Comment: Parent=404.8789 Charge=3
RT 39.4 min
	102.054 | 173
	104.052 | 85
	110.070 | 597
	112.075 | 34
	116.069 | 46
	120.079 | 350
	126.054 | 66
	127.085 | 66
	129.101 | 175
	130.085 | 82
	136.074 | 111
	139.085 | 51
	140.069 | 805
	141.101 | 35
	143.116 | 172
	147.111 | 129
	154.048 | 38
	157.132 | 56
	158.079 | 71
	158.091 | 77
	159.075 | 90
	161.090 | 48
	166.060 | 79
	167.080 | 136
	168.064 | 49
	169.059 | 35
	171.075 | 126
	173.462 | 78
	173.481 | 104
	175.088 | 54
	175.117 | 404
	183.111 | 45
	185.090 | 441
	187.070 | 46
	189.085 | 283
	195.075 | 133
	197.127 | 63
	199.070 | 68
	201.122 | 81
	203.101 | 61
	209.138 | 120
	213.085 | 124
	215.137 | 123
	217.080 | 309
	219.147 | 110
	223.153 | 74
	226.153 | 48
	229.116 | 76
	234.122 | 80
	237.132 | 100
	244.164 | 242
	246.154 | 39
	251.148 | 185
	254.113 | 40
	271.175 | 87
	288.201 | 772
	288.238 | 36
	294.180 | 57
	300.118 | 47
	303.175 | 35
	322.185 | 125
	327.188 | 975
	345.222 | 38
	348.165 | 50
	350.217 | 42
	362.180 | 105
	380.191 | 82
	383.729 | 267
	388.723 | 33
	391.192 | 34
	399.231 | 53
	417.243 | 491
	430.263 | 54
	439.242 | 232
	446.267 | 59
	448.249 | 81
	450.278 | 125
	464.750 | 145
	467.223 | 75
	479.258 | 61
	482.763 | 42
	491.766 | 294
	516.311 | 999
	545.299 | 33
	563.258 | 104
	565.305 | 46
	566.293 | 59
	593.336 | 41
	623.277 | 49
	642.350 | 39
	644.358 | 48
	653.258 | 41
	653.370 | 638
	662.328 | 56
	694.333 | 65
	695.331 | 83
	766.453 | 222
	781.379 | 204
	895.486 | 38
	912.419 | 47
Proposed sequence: ETSELHVEIR
Est. probability: 99%
Could also be: none
Chemical formula: C51H85N15O19
Precursor mass error: +0.2 ppm
Matched intensity: 57%
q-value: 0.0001
Organism: Labeo rohita
Measured neutral mass: 1211.615 Da
Peak assignments: 102.054: a1; 110.070: immonium H; 158.091: y1-NH3; 161.090: internal TS-CO; 171.075: internal TS-H2O; 175.117: y1; 189.085: internal TS; 199.070: internal SE-H2O; 203.101: a2; 209.138: internal HV-CO; 213.085: b2-H2O; 217.080: internal SE; 223.153: internal LH-CO; 237.132: internal HV; 251.148: internal LH; 271.175: y2-NH3; 288.201: y2; 300.118: b3-H2O; 327.188: y5^2; 350.217: internal LHV; 362.180: internal ELH-H2O; 380.191: internal ELH; 383.729: y6^2; 399.231: y3-H2O; 417.243: y3; 439.242: y7-H2O^2; 448.249: y7^2; 467.223: internal SELH; 479.258: internal ELHV; 482.763: y8-H2O^2; 491.766: y8^2; 516.311: y4; 653.370: y5; 766.453: y6; 895.486: y7
Probably mixed in: LDAMSEDFRK, 3+, precursor 404.53. Ions: 147.111: y1; 229.116: b2; 450.278: y3; 565.305: y4; 781.379: y6; 912.419: y7

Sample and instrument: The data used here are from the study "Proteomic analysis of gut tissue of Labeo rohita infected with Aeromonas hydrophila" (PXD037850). Source species: Labeo rohita. Sample conditions: material: intestine tissue; treatment: vehicle (PBS injection); time: 48 hours post infection. The proteins were cleaved with trypsin. Acquired on Orbitrap Fusion with HCD.